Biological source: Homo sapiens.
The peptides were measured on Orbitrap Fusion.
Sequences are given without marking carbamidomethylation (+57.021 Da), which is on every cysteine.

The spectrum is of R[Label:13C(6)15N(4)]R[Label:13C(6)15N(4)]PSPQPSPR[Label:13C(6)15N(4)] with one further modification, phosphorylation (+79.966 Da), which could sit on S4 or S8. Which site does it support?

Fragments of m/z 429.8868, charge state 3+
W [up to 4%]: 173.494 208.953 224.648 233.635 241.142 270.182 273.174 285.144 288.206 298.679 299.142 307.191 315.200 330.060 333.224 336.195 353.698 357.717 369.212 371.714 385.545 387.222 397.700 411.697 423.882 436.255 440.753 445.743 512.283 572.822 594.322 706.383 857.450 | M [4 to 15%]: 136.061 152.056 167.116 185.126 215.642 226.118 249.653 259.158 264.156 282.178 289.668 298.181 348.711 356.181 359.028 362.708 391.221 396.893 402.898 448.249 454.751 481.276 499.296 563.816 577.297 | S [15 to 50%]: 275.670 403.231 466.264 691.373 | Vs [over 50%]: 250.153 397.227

The assignment to S4 agrees with b6++ at 411.697, y4 at 466.264 and y6 at 691.373, while the assignment to S8 does not. Result: site S4, R[Label:13C(6)15N(4)]R[Label:13C(6)15N(4)]PS[Phospho]PQPSPR[Label:13C(6)15N(4)].

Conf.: 0.99
Assignments:
y1: 185.13
y2: 282.18
y3: 369.21
y4: 466.26
y4++: 233.64
y5: 594.32
y6: 691.37
b2: 333.22
b2++: 167.12
b3++: 215.64
b4++: 299.14
b6++: 411.70
y4-H2O: 448.25
y5-NH3: 577.30
y8-H3PO4: 857.45
y9-H3PO4++: 512.28
b4-H3PO4: 499.30
b4-H3PO4++: 250.15
b5-H3PO4++: 298.68
b6-H3PO4++: 362.71
b8-H3PO4++: 454.75
prec-H3PO4+++: 397.23
prec-H2O+++: 423.88
int PQ: 226.12